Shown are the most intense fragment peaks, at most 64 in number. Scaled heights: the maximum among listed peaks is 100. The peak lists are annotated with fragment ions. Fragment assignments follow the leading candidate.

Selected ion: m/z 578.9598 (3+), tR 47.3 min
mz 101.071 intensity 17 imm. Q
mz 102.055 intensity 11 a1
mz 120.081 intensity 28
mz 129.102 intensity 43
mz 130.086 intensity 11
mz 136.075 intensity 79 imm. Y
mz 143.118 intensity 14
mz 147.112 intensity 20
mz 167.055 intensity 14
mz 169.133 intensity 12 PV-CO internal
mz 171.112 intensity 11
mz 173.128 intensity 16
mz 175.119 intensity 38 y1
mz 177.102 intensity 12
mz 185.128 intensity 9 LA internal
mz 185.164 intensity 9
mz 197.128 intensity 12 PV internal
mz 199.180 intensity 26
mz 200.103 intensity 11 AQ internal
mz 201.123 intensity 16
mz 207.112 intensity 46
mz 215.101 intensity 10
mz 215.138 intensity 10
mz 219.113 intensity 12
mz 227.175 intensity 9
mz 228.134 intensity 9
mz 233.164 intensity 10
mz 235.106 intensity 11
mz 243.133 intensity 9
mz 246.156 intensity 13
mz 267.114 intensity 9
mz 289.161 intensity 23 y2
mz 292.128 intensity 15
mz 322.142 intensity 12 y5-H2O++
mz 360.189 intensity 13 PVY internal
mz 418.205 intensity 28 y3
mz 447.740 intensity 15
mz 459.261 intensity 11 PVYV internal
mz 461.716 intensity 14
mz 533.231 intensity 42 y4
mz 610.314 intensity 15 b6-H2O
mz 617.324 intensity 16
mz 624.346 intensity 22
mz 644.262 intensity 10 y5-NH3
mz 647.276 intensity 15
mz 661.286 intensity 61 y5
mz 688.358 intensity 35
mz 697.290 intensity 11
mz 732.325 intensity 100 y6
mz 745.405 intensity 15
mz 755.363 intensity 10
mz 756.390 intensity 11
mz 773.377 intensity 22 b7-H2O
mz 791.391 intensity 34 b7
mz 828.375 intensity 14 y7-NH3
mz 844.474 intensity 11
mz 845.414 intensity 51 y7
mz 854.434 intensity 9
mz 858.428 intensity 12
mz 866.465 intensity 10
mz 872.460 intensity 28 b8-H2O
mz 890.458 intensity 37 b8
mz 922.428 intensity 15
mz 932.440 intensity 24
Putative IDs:
- ESSKPVYVLAQDENR | confident, 99%
Modifications: none
Theoretical neutral mass: 1733.8584 Da
Precursor error: -0.5 ppm
Intensity explained: 52%
From protein: Uncharacterized protein (AXG93_3102s1060, A0A176W869)
Protein's organism: Marchantia polymorpha
Order not fixed by the main ion series: E1-Y7

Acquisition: The sample is from Marchantia polymorpha. Recorded for this sample: run type: fraction series; material: thallus with rhizoids; pooled conditions: Tak-1, Tak-2, Mpfer-1, Mpmri-1; extract: strong cation exchange fractionation; fraction: SCX fraction 6. The peptides result from digestion with trypsin. Instrument used: Q Exactive Plus. Fragmentation used: HCD.